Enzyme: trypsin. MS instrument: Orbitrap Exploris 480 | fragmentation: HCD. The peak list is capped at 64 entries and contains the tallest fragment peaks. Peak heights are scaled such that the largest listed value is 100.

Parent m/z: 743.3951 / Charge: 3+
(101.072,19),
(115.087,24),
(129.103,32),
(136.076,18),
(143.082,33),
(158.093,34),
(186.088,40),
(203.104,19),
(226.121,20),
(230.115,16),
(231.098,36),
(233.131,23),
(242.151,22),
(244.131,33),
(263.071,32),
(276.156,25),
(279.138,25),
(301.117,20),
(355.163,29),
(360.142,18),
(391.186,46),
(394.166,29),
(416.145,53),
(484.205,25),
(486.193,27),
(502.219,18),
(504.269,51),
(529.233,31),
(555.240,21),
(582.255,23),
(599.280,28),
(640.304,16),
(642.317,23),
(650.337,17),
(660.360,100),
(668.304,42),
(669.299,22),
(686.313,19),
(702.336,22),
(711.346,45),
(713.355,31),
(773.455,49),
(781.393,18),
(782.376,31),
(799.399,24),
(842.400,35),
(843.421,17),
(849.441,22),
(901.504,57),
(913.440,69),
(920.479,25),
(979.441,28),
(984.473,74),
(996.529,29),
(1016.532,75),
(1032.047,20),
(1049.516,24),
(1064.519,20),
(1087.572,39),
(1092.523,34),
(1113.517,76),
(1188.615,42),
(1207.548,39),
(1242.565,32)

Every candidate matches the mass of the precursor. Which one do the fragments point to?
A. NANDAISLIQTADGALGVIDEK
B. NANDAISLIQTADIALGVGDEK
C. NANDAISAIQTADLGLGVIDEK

Option A.

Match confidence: 0.90
Matched peaks: 660.360 = y6+; 1016.532 = y10+; 901.504 = y9+; 504.269 = y4+; 391.186 = y3+; 668.304 = b7-H2O+; 1188.615 = y12+; 186.088 = b2+; 1087.572 = y11+; 158.093 = a2+; 129.103 = y1-H2O+; 782.376 = b8-NH3+; 599.280 = b6+; 486.193 = b5+; 276.156 = y2+; 799.399 = b8+; 582.255 = b6-NH3+; 242.151 = int. GAL; 301.117 = int. AND; 101.072 = immonium Q; 686.313 = b7+; 781.393 = b8-H2O+